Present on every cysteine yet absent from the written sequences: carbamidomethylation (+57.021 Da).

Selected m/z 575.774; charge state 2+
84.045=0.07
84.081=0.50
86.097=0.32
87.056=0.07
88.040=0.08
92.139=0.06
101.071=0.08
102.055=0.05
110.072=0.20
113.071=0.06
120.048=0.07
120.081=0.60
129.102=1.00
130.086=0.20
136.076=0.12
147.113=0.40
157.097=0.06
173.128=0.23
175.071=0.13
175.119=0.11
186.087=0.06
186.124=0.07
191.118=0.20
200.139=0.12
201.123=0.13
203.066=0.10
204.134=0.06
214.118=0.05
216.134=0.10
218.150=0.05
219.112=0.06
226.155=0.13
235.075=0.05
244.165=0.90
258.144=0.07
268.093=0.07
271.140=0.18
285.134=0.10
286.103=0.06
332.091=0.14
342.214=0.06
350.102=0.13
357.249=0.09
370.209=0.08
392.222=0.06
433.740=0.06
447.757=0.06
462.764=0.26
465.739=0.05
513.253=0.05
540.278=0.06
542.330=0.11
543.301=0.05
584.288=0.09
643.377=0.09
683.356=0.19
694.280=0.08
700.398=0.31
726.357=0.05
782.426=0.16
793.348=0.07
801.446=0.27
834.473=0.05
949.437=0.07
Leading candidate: DSM(+15.99)TGTGQLPK
Certainty: very strong
Calculated mass: 1149.5336 Da
Backbone bonds with an ion: 8 of 10
Protein: Serine--tRNA ligase (serS, F4LTB8)
Taxon: Tepidanaerobacter acetatoxydans
Measured neutral mass: 1149.533 Da
Annotation:
84.045=0.07 (imm Q-NH3)
84.081=0.50 (imm K-NH3)
86.097=0.32 (imm L/I)
87.056=0.07 (none)
88.040=0.08 (a1)
92.139=0.06 (none)
101.071=0.08 (imm Q)
102.055=0.05 (none)
110.072=0.20 (none)
113.071=0.06 (none)
120.048=0.07 (none)
120.081=0.60 (none)
129.102=1.00 (y1-H2O)
130.086=0.20 (y1-NH3)
136.076=0.12 (none)
147.113=0.40 (y1)
157.097=0.06 (none)
173.128=0.23 (none)
175.071=0.13 (a2)
175.119=0.11 (none)
186.087=0.06 (none)
186.124=0.07 (none)
191.118=0.20 (none)
200.139=0.12 (none)
201.123=0.13 (none)
203.066=0.10 (b2)
204.134=0.06 (none)
214.118=0.05 (none)
216.134=0.10 (none)
218.150=0.05 (none)
219.112=0.06 (none)
226.155=0.13 (y2-H2O)
235.075=0.05 (none)
244.165=0.90 (y2)
258.144=0.07 (none)
268.093=0.07 (none)
271.140=0.18 (none)
285.134=0.10 (none)
286.103=0.06 (b3-CH4SO)
332.091=0.14 (b3-H2O)
342.214=0.06 (none)
350.102=0.13 (b3)
357.249=0.09 (y3)
370.209=0.08 (none)
392.222=0.06 (y8-H2O^2+)
433.740=0.06 (none)
447.757=0.06 (none)
462.764=0.26 (none)
465.739=0.05 (y9-H2O^2+)
513.253=0.05 (none)
540.278=0.06 (none)
542.330=0.11 (y5)
543.301=0.05 (none)
584.288=0.09 (none)
643.377=0.09 (y6)
683.356=0.19 (none)
694.280=0.08 (none)
700.398=0.31 (y7)
726.357=0.05 (none)
782.426=0.16 (none)
793.348=0.07 (none)
801.446=0.27 (y8)
834.473=0.05 (none)
949.437=0.07 (none)

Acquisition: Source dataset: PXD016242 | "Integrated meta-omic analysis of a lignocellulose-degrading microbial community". Conditions of this sample: organism: SEM1b microbial consortium (Ruminiclostridium thermocellum, Coprothermobacter proteolyticus, Methanothermobacter thermautotrophicus and others); material: cells from culture; medium: spruce cellulose medium; time: 23 h. Proteins were cut into peptides with trypsin. These are HCD spectra acquired on Q Exactive.